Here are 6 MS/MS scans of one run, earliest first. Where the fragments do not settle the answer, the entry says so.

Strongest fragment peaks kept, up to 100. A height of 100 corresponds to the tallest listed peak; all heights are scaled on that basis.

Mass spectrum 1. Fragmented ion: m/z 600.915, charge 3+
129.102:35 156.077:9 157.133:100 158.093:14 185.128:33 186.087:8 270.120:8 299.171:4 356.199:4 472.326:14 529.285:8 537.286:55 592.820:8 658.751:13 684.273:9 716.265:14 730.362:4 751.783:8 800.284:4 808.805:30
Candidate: ALNADAGGGHDHM(+15.99)HMNH
Confidence in the match: 0.50
Other possibilities: ALNADAGGGHDHMHM(+15.99)NH (0.40)
These differ only in where the modification sits.
Taxon: Pseudomonas putida
Annotation (top candidate): 156.077 y1 +H; 270.120 y2 +N; 658.751 y12 2+; 716.265 y13 2+ +D; 751.783 y14 2+ +A; 808.805 y15 2+ +N; 185.128 b2 +AL; 299.171 b3 +N; 157.133 a2; 158.093 internal NA-CO; 186.087 internal NA

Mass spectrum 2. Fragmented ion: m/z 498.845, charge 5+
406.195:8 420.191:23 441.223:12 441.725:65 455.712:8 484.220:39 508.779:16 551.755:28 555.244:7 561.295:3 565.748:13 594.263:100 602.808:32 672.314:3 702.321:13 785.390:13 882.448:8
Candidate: (-17.03)-QRGTEFHAGYGVGMGKDHTLFAK
Confidence in the match: 0.90
PTMs: cyclisation to pyroglutamate on the N-terminus
Bond coverage: 10 of 22
Taxon: Pseudomonas putida
Annotation: 508.779 y9 2+; 602.808 y11 2+ +GM; 555.244 b5; 702.321 b6 +F; 420.191 b7 2+ +H; 455.712 b8 2+ +A; 484.220 b9 2+ +G; 565.748 b10 2+ +Y; 594.263 b11 2+ +G; 672.314 b13 2+ +VG

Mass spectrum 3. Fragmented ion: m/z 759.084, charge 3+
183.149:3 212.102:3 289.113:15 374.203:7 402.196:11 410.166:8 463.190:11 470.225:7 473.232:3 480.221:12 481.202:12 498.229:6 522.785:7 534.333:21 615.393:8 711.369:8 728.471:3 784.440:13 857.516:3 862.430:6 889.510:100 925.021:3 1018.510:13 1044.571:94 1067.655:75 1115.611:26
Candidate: GTGPNAPISGDLQPLEIGKGVVR
Confidence in the match: 0.90
PTMs: none
Bond coverage: 7 of 22
Taxon: Pseudomonas putida
Annotation: 615.393 y6; 728.471 y7 +I; 857.516 y8 +E; 1067.655 y10 +PL; 534.333 y10 2+; 784.440 y15 2+; 889.510 y17 2+ +PI; 925.021 y18 2+ +A; 498.229 b6; 410.166 b5-NH3; 480.221 b6-H2O; 481.202 b6-NH3; 212.102 internal PN; 470.225 internal PISGD

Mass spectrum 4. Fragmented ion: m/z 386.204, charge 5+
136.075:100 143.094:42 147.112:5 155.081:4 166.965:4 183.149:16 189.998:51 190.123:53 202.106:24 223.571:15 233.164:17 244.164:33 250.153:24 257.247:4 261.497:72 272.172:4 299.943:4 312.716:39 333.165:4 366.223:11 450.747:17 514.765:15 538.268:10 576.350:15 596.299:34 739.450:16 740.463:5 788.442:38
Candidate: DFKFVVYEWHFGKPK
Confidence in the match: 0.90
PTMs: none
Bond coverage: 5 of 14
Taxon: Pseudomonas putida
Annotation: 147.112 y1 +K; 244.164 y2 +P; 576.350 y5 +FGK; 596.299 y9 2+; 538.268 b4; 136.075 Y immonium

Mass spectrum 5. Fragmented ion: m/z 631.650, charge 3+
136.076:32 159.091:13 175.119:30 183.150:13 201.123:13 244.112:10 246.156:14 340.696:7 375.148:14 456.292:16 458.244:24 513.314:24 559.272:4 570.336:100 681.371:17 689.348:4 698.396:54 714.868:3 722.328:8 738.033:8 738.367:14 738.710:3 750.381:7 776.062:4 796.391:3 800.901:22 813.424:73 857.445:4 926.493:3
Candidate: WGMIAYASSLDQGGPLAR
Confidence in the match: 0.99
PTMs: none
Bond coverage: 12 of 17
Taxon: Pseudomonas putida
Annotation: 175.119 y1 +R; 246.156 y2 +A; 456.292 y4 +PL; 513.314 y5 +G; 570.336 y6 +G; 698.396 y7 +Q; 813.424 y8 +D; 926.493 y9 +L; 244.112 b2 +WG; 375.148 b3 +M; 559.272 b5 +IA; 722.328 b6 +Y; 681.371 y7-NH3; 796.391 y8-NH3; 201.123 internal SL; 136.076 Y immonium; 159.091 W immonium

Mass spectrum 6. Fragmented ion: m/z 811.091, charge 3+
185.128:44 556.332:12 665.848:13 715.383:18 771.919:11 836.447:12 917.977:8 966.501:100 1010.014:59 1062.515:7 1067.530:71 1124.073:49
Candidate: ALLDSPYEIVAVYTQPDRPAGR
Confidence in the match: 0.90
PTMs: none
Bond coverage: 10 of 21
Taxon: Pseudomonas putida
Annotation: 556.332 y5; 665.848 y12 2+; 715.383 y13 2+ +V; 771.919 y14 2+ +I; 836.447 y15 2+ +E; 917.977 y16 2+ +Y; 966.501 y17 2+ +P; 1010.014 y18 2+ +S; 1067.530 y19 2+ +D; 1124.073 y20 2+ +L; 185.128 b2 +AL

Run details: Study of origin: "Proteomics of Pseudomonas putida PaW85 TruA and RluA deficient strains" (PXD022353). Sample organism: Pseudomonas putida KT2440. Sample details: strain: PaW85 (KT2440 isogenic); material: whole cells; genotype: truA deletion; medium: M9 glucose + casamino acids; time: mid-log phase. Protein digestion was performed with trypsin. Acquisition instrument: LTQ Orbitrap XL.